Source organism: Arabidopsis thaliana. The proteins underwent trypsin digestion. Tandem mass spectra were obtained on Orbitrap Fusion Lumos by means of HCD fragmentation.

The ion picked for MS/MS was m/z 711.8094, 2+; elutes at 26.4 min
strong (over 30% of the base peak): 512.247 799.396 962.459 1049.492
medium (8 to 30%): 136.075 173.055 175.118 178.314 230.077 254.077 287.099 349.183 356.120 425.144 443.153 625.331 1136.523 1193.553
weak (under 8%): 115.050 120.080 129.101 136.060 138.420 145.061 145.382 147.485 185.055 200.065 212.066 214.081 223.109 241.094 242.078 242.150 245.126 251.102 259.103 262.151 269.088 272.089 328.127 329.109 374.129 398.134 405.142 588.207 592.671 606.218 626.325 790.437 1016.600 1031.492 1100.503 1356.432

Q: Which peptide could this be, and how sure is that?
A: {"DGGGSSYSSIYSSR": "99%"}

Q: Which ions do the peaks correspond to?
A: 175.118 y1, 262.151 y2, 349.183 y3, 512.247 y4, 625.331 y5, 799.396 y7, 962.459 y8, 1049.492 y9, 1136.523 y10, 1193.553 y11, 173.055 b2, 230.077 b3, 287.099 b4, 374.129 b5, 245.126 y2-NH3, 212.066 b3-H2O, 269.088 b4-H2O, 356.120 b5-H2O, 443.153 b6-H2O, 606.218 b7-H2O, 145.061 a2, 259.103 a4, 115.050 internal GG, 223.109 internal SY-CO, 251.102 internal SY, 136.075 imm Y

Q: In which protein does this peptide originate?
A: At2g44720/F16B22.21 (At2g44710, Q8RWQ1), residues 780 to 793 (shared; other genes: 4).